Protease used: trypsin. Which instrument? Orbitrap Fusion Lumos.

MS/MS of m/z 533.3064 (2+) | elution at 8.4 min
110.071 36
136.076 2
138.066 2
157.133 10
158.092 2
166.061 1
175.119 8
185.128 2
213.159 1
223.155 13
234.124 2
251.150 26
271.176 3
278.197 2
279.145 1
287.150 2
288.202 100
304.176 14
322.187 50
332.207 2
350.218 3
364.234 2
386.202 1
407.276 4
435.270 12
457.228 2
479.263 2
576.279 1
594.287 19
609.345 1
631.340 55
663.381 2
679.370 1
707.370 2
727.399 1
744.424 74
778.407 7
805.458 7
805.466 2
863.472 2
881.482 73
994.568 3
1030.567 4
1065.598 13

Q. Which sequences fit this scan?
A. ALHLVEDLR, probability 0.99

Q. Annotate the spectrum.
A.
m/z 110.071: Imm-H
m/z 157.133: a2
m/z 158.092: y1-NH3
m/z 175.119: y1
m/z 185.128: b2
m/z 213.159: int. LV
m/z 223.155: int. LH-CO
m/z 251.150: int. LH
m/z 271.176: y2-NH3
m/z 288.202: y2
m/z 304.176: b3-H2O
m/z 322.187: b3
m/z 350.218: int. HLV
m/z 364.234: int. LHL
m/z 386.202: y3-NH3
m/z 407.276: a4
m/z 435.270: b4
m/z 457.228: int. LVED
m/z 479.263: int. HLVE
m/z 631.340: y5
m/z 663.381: b6
m/z 727.399: y6-NH3
m/z 744.424: y6
m/z 778.407: b7
m/z 863.472: y7-H2O
m/z 881.482: y7
m/z 994.568: y8
m/z 1065.598: p

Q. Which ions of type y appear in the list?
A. y1, y2, y5, y6, y7 and y8.

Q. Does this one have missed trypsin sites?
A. There are none.

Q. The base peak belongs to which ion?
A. Identity of m/z 288.202: y2 - the last 2 residues (LR), charge 1+.